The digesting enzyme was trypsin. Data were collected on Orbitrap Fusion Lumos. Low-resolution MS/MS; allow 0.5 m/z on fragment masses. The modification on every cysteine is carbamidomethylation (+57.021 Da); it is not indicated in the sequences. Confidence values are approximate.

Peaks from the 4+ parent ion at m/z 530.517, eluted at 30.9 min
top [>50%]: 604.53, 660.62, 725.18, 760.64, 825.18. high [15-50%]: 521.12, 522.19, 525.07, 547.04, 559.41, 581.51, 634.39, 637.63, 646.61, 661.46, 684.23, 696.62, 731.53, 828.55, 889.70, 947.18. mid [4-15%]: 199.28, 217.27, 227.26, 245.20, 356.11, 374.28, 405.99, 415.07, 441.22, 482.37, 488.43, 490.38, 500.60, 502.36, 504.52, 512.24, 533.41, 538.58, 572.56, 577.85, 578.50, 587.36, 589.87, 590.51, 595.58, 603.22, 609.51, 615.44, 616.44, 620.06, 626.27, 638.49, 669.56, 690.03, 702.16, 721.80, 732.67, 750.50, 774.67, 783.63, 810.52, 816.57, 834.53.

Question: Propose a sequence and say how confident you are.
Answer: ILDEEAGAIDERFPEMKR (99%)

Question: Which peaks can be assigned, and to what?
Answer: 199.28 is a2; 227.26 is b2; 441.22 is y10+++; 482.37 is y7++; 547.04 is y8++; 604.53 is y9++; 660.62 is y10++ or y5; 669.56 is y17+++; 696.62 is y11++; 725.18 is y12++; 760.64 is y13++; 825.18 is y14++; 834.53 is b15-H2O++; 889.70 is y15++; 947.18 is y16++

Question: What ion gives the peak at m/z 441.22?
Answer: It is y10+++ at m/z 441.22: the last 10 residues (IDERFPEMKR), charge 3+.

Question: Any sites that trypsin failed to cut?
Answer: Missed sites: 2, after R12 and K17.